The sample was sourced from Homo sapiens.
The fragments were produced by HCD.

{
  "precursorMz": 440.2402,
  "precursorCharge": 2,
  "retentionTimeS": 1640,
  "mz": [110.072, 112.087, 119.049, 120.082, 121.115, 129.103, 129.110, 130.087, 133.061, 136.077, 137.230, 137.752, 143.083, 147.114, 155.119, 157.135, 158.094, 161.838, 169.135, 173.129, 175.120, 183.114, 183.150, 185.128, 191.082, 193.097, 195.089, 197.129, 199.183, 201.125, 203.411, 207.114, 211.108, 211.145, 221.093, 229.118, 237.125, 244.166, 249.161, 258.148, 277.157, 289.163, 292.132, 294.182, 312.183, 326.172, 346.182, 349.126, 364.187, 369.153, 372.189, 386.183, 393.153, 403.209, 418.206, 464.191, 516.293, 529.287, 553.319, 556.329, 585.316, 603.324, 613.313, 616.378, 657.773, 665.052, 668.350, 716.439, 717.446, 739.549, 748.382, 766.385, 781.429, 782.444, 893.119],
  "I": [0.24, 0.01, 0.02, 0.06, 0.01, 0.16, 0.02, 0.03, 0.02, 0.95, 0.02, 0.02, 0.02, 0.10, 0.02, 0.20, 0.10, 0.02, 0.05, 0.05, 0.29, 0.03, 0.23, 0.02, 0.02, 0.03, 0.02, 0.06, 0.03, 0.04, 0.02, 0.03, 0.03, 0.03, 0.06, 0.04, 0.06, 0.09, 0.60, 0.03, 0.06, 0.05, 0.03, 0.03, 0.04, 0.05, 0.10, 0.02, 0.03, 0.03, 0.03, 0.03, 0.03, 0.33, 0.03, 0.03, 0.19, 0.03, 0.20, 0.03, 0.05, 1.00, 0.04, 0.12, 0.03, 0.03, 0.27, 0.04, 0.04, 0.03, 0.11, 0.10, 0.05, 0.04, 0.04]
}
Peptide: LYSLGGNR, probability 80% or LYSLGNGR, probability 20%
The evidence is split between these peptides.
Marked peaks under the best match: 112.09 is immonium R-NH3, 136.08 is immonium Y, 158.09 is y1-NH3, 173.13 is int(SL-CO), 175.12 is y1, 183.11 is int(SL-H2O), 201.13 is int(SL), 249.16 is a2, 258.15 is int(SLG), 277.16 is b2, 289.16 is y2, 346.18 is y3, 364.19 is b3, 386.18 is y4-NH3, 403.21 is y4, 516.29 is y5, 585.32 is y6-H2O, 603.32 is y6, 748.38 is y7-H2O, 766.39 is y7